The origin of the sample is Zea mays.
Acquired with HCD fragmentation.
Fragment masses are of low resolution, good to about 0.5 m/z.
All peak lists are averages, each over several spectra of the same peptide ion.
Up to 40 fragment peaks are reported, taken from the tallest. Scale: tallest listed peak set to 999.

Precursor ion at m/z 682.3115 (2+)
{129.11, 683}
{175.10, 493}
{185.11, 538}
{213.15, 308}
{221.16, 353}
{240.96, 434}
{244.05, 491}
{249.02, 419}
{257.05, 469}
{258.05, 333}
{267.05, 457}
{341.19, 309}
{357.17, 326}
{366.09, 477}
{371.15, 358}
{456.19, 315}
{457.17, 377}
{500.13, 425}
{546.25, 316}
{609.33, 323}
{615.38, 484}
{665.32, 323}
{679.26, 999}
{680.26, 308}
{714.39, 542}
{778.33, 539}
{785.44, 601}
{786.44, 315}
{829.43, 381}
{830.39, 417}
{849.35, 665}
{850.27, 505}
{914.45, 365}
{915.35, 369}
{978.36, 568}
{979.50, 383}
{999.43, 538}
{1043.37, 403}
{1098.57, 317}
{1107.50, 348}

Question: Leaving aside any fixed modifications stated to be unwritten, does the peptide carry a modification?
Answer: Yes - oxidation on M10.

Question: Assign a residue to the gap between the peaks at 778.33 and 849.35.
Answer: The peaks are 71.02 apart, matching alanine (A) with residue mass 71.04.

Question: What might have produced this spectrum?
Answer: GAQEEAVDEM(+15.99)LR
How sure: 99%

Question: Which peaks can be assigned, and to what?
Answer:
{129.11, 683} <b2>
{175.10, 493} <y1>
{185.11, 538} <?>
{213.15, 308} <?>
{221.16, 353} <?>
{240.96, 434} <?>
{244.05, 491} <?>
{249.02, 419} <?>
{257.05, 469} <b3>
{258.05, 333} <?>
{267.05, 457} <?>
{341.19, 309} <?>
{357.17, 326} <?>
{366.09, 477} <?>
{371.15, 358} <?>
{456.19, 315} <?>
{457.17, 377} <?>
{500.13, 425} <?>
{546.25, 316} <?>
{609.33, 323} <?>
{615.38, 484} <?>
{665.32, 323} <?>
{679.26, 999} <y5>
{680.26, 308} <y5 M+1>
{714.39, 542} <?>
{778.33, 539} <y6>
{785.44, 601} <?>
{786.44, 315} <?>
{829.43, 381} <?>
{830.39, 417} <?>
{849.35, 665} <y7>
{850.27, 505} <?>
{914.45, 365} <?>
{915.35, 369} <?>
{978.36, 568} <y8>
{979.50, 383} <y8 M+1>
{999.43, 538} <?>
{1043.37, 403} <?>
{1098.57, 317} <?>
{1107.50, 348} <y9>

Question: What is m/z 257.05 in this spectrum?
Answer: The signal at m/z 257.05 is annotated b3: the first 3 residues (GAQ), charge 1+.